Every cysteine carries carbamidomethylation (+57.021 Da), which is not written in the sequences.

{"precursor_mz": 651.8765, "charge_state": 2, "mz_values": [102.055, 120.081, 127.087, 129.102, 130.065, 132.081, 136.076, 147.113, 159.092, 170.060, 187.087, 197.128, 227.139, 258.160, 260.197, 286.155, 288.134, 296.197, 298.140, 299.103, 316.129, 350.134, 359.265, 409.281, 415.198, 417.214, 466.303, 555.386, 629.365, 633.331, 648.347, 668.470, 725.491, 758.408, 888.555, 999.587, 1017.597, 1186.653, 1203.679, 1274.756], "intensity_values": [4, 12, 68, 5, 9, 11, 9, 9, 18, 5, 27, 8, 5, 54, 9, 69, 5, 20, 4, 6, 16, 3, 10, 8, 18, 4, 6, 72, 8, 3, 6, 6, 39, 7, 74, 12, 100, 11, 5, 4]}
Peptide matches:
  VWEYGIPVVIK (almost certain, 99%)
PTMs: none; Explained intensity: 76%; Backbone bonds with an ion: 9 of 10; Precursor neutral mass: 1301.738 Da; Stretches of unproven order: P7-V8
Explained peaks:
m/z 1017.597: y9
m/z 888.555: y8
m/z 555.386: y5
m/z 286.155: b2
m/z 258.160: a2
m/z 725.491: y7
m/z 296.197: internal PVV
m/z 159.092: immonium W
m/z 415.198: b3
m/z 316.129: internal WE
m/z 999.587: y9-H2O
m/z 1186.653: y10-NH3
m/z 359.265: y3
m/z 260.197: y2
m/z 147.113: y1
m/z 136.076: immonium Y
m/z 197.128: internal PV
m/z 409.281: internal IPVV
m/z 668.470: y6
m/z 129.102: y1-H2O
m/z 1203.679: y10
m/z 288.134: internal WE-CO
m/z 102.055: immonium E
m/z 350.134: internal EYG

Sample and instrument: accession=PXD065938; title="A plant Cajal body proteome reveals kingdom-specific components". The sample material stems from Nicotiana benthamiana. Recorded for this sample: material: leaf nuclear fractions and isolated Cajal bodies; extract: fluorescence-activated sorted nuclei and particles, crosslink reversed; method: label-free, Orbitrap Exploris 480, top20 HCD; pooled peak list. Proteolysis was carried out with trypsin. These are deconvoluted peaks, so an ion of higher charge, the precursor included, can appear at its 1+ m/z.